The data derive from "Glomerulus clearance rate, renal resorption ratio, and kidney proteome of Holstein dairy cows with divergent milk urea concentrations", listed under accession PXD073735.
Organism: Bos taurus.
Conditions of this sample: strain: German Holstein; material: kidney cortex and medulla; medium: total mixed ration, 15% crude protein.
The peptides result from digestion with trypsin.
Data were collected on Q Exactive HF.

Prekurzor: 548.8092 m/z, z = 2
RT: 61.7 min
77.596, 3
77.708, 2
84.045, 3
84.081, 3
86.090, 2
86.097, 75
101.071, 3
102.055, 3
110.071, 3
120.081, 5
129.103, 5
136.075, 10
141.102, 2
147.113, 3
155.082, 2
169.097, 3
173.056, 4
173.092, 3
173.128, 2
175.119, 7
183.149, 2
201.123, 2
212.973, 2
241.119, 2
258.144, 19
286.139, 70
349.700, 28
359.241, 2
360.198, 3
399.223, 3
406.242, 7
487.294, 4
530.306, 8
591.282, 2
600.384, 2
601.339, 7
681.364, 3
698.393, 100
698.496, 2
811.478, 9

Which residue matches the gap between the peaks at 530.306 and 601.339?
The spacing comes out at 71.033. That corresponds to alanine (A), residue mass 71.037.

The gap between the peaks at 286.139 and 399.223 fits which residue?
Between the peaks lies a gap of 113.084, matching leucine or isoleucine (L/I), for which the residue mass is 113.084.

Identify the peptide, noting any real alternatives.
DGLLPAGLGQR [very high]

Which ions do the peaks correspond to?
84.045,imm Q-NH3
86.097,imm L/I
101.071,imm Q
141.102,internal PA-CO
169.097,internal PA
173.056,b_2
175.119,y_1
258.144,a_3
286.139,b_3
349.700,y_7^2+
360.198,y_3
399.223,b_4
406.242,y_8^2+
530.306,y_5
601.339,y_6
681.364,y_7-NH3
698.393,y_7
811.478,y_8